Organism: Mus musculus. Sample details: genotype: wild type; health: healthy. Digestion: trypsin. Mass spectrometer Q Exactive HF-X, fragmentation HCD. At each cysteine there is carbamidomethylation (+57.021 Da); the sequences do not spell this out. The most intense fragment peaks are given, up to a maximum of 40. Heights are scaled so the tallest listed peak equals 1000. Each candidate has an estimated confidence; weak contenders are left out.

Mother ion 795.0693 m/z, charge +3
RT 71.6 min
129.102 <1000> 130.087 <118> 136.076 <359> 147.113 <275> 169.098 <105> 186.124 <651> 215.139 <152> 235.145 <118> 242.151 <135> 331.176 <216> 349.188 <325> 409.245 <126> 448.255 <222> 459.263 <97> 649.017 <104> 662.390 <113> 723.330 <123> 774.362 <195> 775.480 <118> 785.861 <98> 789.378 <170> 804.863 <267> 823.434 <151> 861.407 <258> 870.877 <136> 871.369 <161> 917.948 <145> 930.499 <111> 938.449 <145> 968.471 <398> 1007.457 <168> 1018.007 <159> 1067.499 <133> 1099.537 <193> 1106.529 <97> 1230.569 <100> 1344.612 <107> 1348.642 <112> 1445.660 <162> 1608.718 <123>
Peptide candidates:
- GKYVTLIYTNYEN[Deamidated]GKNDYVK - 0.98
Chemical formula: C109H163N25O35; Theoretical neutral mass: 2382.1743 Da; Precursor error: +4.9 ppm; Matched intensity: 79%; Observed mass: 2382.186 Da
Peak labels: 147.113: y1+ +K, 409.245: y3+ +YV, 823.434: y7+, 938.449: y8+ +N[Deamidated], 1067.499: y9+ +E, 1230.569: y10+ +Y, 1344.612: y11+ +N, 1445.660: y12+ +T, 723.330: y12++, 1608.718: y13+ +Y, 804.863: y13++, 861.407: y14++ +I, 917.948: y15++ +L, 968.471: y16++ +T, 1018.007: y17++ +V, 1099.537: y18++ +Y, 186.124: b2+ +GK, 349.188: b3+ +Y, 448.255: b4+ +V, 662.390: b6+ +TL, 775.480: b7+ +I, 129.102: y1-H2O+, 130.087: y1-NH3+, 169.098: b2-NH3+, 331.176: b3-H2O+, 215.139: internal TL, 136.076: immonium Y